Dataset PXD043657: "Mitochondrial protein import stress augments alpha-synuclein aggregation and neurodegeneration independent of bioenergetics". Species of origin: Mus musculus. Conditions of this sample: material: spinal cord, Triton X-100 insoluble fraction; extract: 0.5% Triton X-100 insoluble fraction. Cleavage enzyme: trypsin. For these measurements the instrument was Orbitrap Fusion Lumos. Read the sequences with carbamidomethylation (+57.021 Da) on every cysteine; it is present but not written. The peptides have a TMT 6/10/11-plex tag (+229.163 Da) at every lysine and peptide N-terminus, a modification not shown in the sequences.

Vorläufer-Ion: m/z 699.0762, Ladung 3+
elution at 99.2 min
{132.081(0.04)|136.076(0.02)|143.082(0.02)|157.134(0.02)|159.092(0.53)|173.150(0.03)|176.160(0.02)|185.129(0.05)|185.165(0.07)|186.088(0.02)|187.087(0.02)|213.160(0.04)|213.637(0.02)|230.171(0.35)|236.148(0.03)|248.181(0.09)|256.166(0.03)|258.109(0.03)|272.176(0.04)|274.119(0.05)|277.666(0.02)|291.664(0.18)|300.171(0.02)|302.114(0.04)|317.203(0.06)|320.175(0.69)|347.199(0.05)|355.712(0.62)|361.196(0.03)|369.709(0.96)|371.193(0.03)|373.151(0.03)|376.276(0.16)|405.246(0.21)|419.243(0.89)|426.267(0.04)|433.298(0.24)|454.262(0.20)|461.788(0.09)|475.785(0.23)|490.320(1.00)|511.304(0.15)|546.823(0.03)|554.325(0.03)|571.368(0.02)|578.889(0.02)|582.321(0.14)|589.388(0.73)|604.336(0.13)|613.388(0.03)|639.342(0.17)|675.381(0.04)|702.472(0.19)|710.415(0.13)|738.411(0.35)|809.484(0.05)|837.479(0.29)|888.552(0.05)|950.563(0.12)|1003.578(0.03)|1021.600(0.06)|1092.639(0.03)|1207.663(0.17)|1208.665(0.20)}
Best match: SHQGVVIAADWLVGGK
Assignment confidence: 99%
Chemical formula: C90[13C]8H157N23[15N]2O25; Calculated mass: 2094.1992 Da; Intensity explained: 87%; Backbone bonds with an ion: 15 of 15; Protein: WD repeat-containing protein 37 (Wdr37, Q8CBE3); Precursor neutral mass: 2094.207 Da; Residues the ladder does not order: none
Peak labels:
{132.081(0.04) unassigned|136.076(0.02) unassigned|143.082(0.02) internal-AA|157.134(0.02) internal-IA-CO|159.092(0.53) immonium W|173.150(0.03) unassigned|176.160(0.02) unassigned|185.129(0.05) internal-IA|185.165(0.07) internal-VI-CO|186.088(0.02) internal-QG|187.087(0.02) unassigned|213.160(0.04) internal-VI|213.637(0.02) unassigned|230.171(0.35) whole tag|236.148(0.03) unassigned|248.181(0.09) unassigned|256.166(0.03) internal-GVV|258.109(0.03) internal-AAD|272.176(0.04) internal-WL-CO|274.119(0.05) internal-DW-CO|277.666(0.02) unassigned|291.664(0.18) b3++|300.171(0.02) internal-WL|302.114(0.04) internal-DW|317.203(0.06) b1|320.175(0.69) b4++|347.199(0.05) unassigned|355.712(0.62) unassigned|361.196(0.03) b5-NH3++|369.709(0.96) b5++|371.193(0.03) internal-IAAD|373.151(0.03) internal-ADW|376.276(0.16) y1|405.246(0.21) unassigned|419.243(0.89) b6++|426.267(0.04) a2|433.298(0.24) y2|454.262(0.20) b2|461.788(0.09) unassigned|475.785(0.23) b7++|490.320(1.00) y3|511.304(0.15) b8++|546.823(0.03) b9++|554.325(0.03) a3|571.368(0.02) unassigned|578.889(0.02) unassigned|582.321(0.14) b3|589.388(0.73) y4|604.336(0.13) b10++|613.388(0.03) unassigned|639.342(0.17) b4|675.381(0.04) unassigned|702.472(0.19) y5|710.415(0.13) a5|738.411(0.35) b5|809.484(0.05) a6|837.479(0.29) b6|888.552(0.05) y6|950.563(0.12) b7|1003.578(0.03) y7|1021.600(0.06) b8|1092.639(0.03) b9|1207.663(0.17) b10|1208.665(0.20) b10 13C}